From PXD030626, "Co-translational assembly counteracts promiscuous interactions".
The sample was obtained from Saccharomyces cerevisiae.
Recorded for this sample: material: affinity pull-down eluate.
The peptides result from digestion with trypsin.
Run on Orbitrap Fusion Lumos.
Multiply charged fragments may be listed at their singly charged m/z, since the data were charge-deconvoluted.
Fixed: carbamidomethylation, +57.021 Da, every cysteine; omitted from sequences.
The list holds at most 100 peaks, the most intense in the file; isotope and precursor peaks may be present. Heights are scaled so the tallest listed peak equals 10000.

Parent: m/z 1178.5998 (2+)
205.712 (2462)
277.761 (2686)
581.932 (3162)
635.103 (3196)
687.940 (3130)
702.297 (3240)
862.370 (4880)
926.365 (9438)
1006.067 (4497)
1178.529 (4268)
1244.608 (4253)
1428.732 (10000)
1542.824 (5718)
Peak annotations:
702.297 → b7
1244.608 → y12
1428.732 → y14
Candidates: {"DIGTDEAILALATGFSAESSLFK": 0.60}
Observed mass: 2355.185 Da